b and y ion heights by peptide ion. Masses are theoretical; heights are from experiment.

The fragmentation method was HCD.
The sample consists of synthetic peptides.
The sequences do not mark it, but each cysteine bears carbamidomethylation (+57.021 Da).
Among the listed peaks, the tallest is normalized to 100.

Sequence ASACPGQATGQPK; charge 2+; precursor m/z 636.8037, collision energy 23
-----
#1 {159.08, 2} "b2+"
#2 {230.11, 1} "b3+"
#3 {244.17, 16} "y2+"
#4 {390.14, 48} "b4+"
#5 {429.25, 5} "y4+"
#6 {442.24, 12} "y9++"
#7 {487.20, 2} "b5+"
#8 {522.25, 36} "y10++"
#9 {530.29, 5} "y5+"
#10 {544.22, 1} "b6+"
#11 {557.77, 17} "y11++"
#12 {601.33, 8} "y6+"
#13 {672.28, 4} "b7+"
#14 {729.39, 2} "y7+"
#15 {743.31, 3} "b8+"
#16 {786.41, 4} "y8+"
#17 {844.36, 2} "b9+"
#18 {883.46, 100} "y9+"
#19 {1029.44, 9} "b11+"
#20 {1043.49, 5} "y10+"
#21 {1114.53, 2} "y11+"
-----

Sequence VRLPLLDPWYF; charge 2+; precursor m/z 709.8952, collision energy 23
-----
#1 {166.09, 9} "y1+"
#2 {256.18, 4} "b2+"
#3 {329.15, 51} "y2+"
#4 {369.26, 5} "b3+"
#5 {404.26, 1} "b7++"
#6 {452.78, 12} "b8++"
#7 {515.23, 3} "y3+"
#8 {545.82, 24} "b9++"
#9 {579.40, 7} "b5+"
#10 {612.28, 33} "y4+"
#11 {627.36, 64} "b10++"
#12 {692.48, 30} "b6+"
#13 {727.31, 12} "y5+"
#14 {807.51, 71} "b7+"
#15 {840.39, 1} "y6+"
#16 {904.56, 11} "b8+"
#17 {1050.53, 5} "y8+"
#18 {1090.64, 100} "b9+"
#19 {1163.61, 3} "y9+"
#20 {1253.70, 10} "b10+"
-----

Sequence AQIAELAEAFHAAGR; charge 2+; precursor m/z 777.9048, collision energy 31
-----
#1 {175.12, 9} "y1+"
#2 {200.10, 100} "b2+"
#3 {232.14, 6} "y2+"
#4 {303.18, 10} "y3+"
#5 {313.19, 37} "b3+"
#6 {374.21, 15} "y4+"
#7 {384.22, 13} "b4+"
#8 {429.71, 1} "y8++"
#9 {465.23, 3} "y9++"
#10 {511.27, 18} "y5+"
#11 {513.27, 15} "b5+"
#12 {521.78, 5} "y10++"
#13 {586.30, 5} "y11++"
#14 {621.81, 12} "y12++"
#15 {626.35, 6} "b6+"
#16 {658.34, 19} "y6+"
#17 {678.36, 13} "y13++"
#18 {697.39, 4} "b7+"
#19 {729.38, 27} "y7+"
#20 {826.43, 2} "b8+"
#21 {858.42, 33} "y8+"
#22 {897.47, 2} "b9+"
#23 {929.46, 53} "y9+"
#24 {1042.54, 31} "y10+"
#25 {1171.59, 27} "y11+"
#26 {1181.59, 1} "b11+"
#27 {1242.62, 36} "y12+"
#28 {1252.63, 2} "b12+"
#29 {1355.71, 15} "y13+"
-----

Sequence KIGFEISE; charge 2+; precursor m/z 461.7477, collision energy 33
-----
#1 {148.06, 90} "y1+"
#2 {235.09, 100} "y2+"
#3 {242.19, 7} "b2+"
#4 {299.21, 4} "b3+"
#5 {348.18, 2} "y3+"
#6 {388.22, 1} "b7++"
#7 {446.28, 10} "b4+"
#8 {575.32, 45} "b5+"
#9 {688.40, 29} "b6+"
#10 {775.43, 6} "b7+"
-----

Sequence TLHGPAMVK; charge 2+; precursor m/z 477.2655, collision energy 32
-----
#1 {147.11, 26} "y1+"
#2 {215.14, 5} "b2+"
#3 {246.18, 11} "y2+"
#4 {352.20, 18} "b3+"
#5 {370.20, 100} "y7++"
#6 {377.22, 5} "y3+"
#7 {409.22, 7} "b4+"
#8 {426.74, 6} "y8++"
#9 {448.26, 1} "y4+"
#10 {545.31, 13} "y5+"
#11 {577.31, 9} "b6+"
#12 {602.33, 49} "y6+"
#13 {708.35, 14} "b7+"
#14 {739.39, 32} "y7+"
#15 {807.42, 4} "b8+"
-----

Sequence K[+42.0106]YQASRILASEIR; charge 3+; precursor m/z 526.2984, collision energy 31
-----
#1 {175.12, 4} "y1+"
#2 {288.20, 15} "y2+"
#3 {334.18, 10} "b2+"
#4 {388.71, 3} "b6++"
#5 {445.25, 6} "b7++"
#6 {462.23, 5} "b3+"
#7 {501.79, 2} "b8++"
#8 {504.28, 5} "y4+"
#9 {522.81, 9} "y9++"
#10 {537.31, 2} "b9++"
#11 {558.33, 30} "y10++"
#12 {575.31, 12} "y5+"
#13 {622.36, 100} "y11++"
#14 {688.40, 6} "y6+"
#15 {703.89, 65} "y12++"
#16 {889.49, 2} "b7+"
-----

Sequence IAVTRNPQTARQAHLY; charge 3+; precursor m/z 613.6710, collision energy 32
-----
#1 {185.13, 47} "b2+"
#2 {284.20, 6} "b3+"
#3 {385.24, 2} "b4+"
#4 {727.88, 38} "y12++"
#5 {778.41, 100} "y13++"
#6 {787.42, 2} "y6+"
#7 {827.94, 93} "y14++"
#8 {863.46, 67} "y15++"
-----

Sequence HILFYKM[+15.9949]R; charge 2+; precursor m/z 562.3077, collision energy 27
-----
#1 {175.12, 6} "y1+"
#2 {251.15, 75} "b2+"
#3 {322.15, 2} "y2+"
#4 {364.23, 11} "b3+"
#5 {380.69, 2} "y5++"
#6 {437.24, 1} "y6++"
#7 {450.25, 2} "y3+"
#8 {493.78, 13} "y7++"
#9 {511.30, 4} "b4+"
#10 {613.31, 7} "y4+"
#11 {674.37, 2} "b5+"
#12 {760.38, 22} "y5+"
#13 {873.47, 100} "y6+"
#14 {986.55, 16} "y7+"
-----

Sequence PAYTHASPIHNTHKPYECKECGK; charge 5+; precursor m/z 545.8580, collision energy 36
-----
#1 {147.11, 23} "y1+"
#2 {169.10, 56} "b2+"
#3 {204.13, 45} "y2+"
#4 {285.64, 77} "b5++"
#5 {311.15, 9} "y5++"
#6 {321.16, 19} "b6++"
#7 {332.16, 25} "b3+"
#8 {364.16, 67} "y3+"
#9 {364.67, 31} "b7++"
#10 {391.17, 25} "y6++"
#11 {397.20, 14} "b11+++"
#12 {413.20, 23} "b8++"
#13 {433.21, 23} "b4+"
#14 {493.21, 44} "y4+"
#15 {537.22, 13} "y8++"
#16 {538.27, 14} "b10++"
#17 {570.27, 29} "b5+"
#18 {585.75, 77} "y9++"
#19 {595.29, 19} "b11++"
#20 {596.60, 12} "y14+++"
#21 {621.30, 31} "y5+"
#22 {649.80, 16} "y10++"
#23 {695.66, 10} "y17+++"
#24 {714.34, 9} "b13++"
#25 {728.34, 23} "b7+"
#26 {768.85, 13} "y12++"
#27 {781.33, 33} "y6+"
#28 {825.87, 20} "y13++"
#29 {894.40, 21} "y14++"
#30 {910.38, 33} "y7+"
#31 {938.47, 14} "b9+"
#32 {1073.44, 27} "y8+"
#33 {1170.49, 100} "y9+"
-----

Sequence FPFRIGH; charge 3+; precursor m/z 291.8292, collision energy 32
-----
#1 {156.08, 100} "y1+"
#2 {213.10, 42} "y2+"
#3 {245.13, 9} "b2+"
#4 {315.18, 32} "y5++"
#5 {326.18, 20} "y3+"
#6 {363.71, 10} "y6++"
#7 {482.28, 17} "y4+"
#8 {629.35, 96} "y5+"
-----

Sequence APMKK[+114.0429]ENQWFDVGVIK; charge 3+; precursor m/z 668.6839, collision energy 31
-----
#1 {147.11, 29} "y1+"
#2 {169.10, 23} "b2+"
#3 {260.20, 33} "y2+"
#4 {300.14, 4} "b3+"
#5 {359.27, 5} "y3+"
#6 {389.23, 2} "y7++"
#7 {400.21, 2} "b6++"
#8 {416.29, 23} "y4+"
#9 {428.23, 4} "b4+"
#10 {457.23, 13} "b7++"
#11 {482.27, 3} "y8++"
#12 {515.36, 42} "y5+"
#13 {521.26, 23} "b8++"
#14 {546.30, 2} "y9++"
#15 {614.30, 23} "b9++"
#16 {630.38, 44} "y6+"
#17 {670.37, 3} "b5+"
#18 {687.83, 6} "b10++"
#19 {745.35, 11} "b11++"
#20 {777.45, 100} "y7+"
#21 {788.91, 6} "y12++"
#22 {794.88, 4} "b12++"
#23 {799.41, 9} "b6+"
#24 {823.39, 11} "b13++"
#25 {852.96, 12} "y13++"
#26 {872.93, 5} "b14++"
#27 {913.46, 8} "b7+"
#28 {918.48, 21} "y14++"
#29 {929.47, 4} "b15++"
#30 {963.53, 52} "y8+"
#31 {967.00, 10} "y15++"
#32 {1041.51, 8} "b8+"
#33 {1091.59, 5} "y9+"
#34 {1205.63, 2} "y10+"
#35 {1334.67, 2} "y11+"
-----

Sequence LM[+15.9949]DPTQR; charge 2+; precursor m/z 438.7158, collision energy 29
-----
#1 {175.12, 7} "y1+"
#2 {251.14, 4} "y4++"
#3 {261.13, 7} "b2+"
#4 {376.15, 7} "b3+"
#5 {382.17, 5} "y6++"
#6 {404.23, 4} "y3+"
#7 {501.28, 100} "y4+"
#8 {616.30, 45} "y5+"
#9 {763.34, 14} "y6+"
-----